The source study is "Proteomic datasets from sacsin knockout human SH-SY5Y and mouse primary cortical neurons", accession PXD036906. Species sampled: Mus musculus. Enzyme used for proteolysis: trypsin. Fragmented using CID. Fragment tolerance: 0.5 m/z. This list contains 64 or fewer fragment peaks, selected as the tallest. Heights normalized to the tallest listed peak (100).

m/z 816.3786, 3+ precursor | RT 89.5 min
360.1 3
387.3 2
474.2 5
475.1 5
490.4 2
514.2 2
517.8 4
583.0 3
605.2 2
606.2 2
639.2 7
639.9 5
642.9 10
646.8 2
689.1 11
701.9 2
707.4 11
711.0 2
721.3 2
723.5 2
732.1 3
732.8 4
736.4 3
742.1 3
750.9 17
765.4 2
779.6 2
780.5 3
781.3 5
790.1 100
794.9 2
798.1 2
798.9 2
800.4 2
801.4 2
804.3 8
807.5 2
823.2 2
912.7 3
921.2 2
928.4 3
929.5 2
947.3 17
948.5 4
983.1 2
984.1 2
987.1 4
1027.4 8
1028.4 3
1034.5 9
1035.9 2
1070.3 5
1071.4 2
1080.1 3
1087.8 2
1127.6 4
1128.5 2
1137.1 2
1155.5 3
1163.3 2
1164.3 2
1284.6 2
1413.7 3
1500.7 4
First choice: (tmt)-YLTGTYVQEESPEDMDAGGR
Posterior probability: 0.99
Modifications: a TMT 6/10/11-plex tag on the N-terminus
Calculated mass: 2446.1161 Da
Bonds covered: 11 of 19
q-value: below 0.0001
Observed mass: 2446.114 Da
Fragment ions: 360.1 is y4, 474.2 is y9++, 475.1 is y5, 517.8 is y10++, 606.2 is y6, 642.9 is b9++, 707.4 is b10++, 711.0 is y13++, 721.3 is y7, 750.9 is b11++, 790.1 is b12-H2O++, 928.4 is b6, 947.3 is y9, 948.5 is y9 13C, 987.1 is b15++, 1027.4 is b7, 1028.4 is b7 13C, 1034.5 is y10, 1080.1 is b17++, 1155.5 is b8, 1163.3 is y11, 1164.3 is y11 13C, 1284.6 is b9, 1413.7 is b10, 1500.7 is b11